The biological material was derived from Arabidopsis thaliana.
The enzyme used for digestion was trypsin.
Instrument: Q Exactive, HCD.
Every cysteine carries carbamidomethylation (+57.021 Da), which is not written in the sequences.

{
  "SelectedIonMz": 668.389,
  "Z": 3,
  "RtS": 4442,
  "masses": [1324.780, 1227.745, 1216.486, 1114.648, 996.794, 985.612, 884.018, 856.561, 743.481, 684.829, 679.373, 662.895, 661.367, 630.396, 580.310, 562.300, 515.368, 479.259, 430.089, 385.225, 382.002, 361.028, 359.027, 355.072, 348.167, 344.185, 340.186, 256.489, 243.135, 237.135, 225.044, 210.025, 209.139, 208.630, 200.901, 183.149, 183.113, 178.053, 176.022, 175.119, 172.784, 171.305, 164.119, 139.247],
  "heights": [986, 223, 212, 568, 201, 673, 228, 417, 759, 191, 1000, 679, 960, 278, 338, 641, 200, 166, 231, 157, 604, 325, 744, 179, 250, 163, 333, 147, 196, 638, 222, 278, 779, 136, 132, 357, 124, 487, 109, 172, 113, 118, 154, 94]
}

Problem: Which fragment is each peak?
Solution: y4 (515.37), y5 (630.40), y6 (743.48), y7 (856.56), y8 (985.61), y9 (1114.65), y10 (1227.75), y11 (1324.78), y11²⁺ (662.90), y15²⁺ (884.02), b2 (237.14), b4 (479.26), b5 (580.31), b6 (679.37), b6²⁺ (340.19), b3-H2O (348.17), b5-H2O (562.30), b6-H2O (661.37), a2 (209.14), internal-EL (243.14), internal-ELT (344.19)

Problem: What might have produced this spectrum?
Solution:
* HVELTVPLEELIDRLVK	0.99

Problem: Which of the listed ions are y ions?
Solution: y4, y5, y6, y7, y8, y9, y10, y11 and y15.

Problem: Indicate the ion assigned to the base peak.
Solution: You are looking at b6 at m/z 679.373, which corresponds to the first 6 residues (HVELTV), charge 1+.

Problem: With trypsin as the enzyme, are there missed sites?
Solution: 1 missed: after R14.

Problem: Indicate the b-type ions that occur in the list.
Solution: b2, b4, b5 and b6.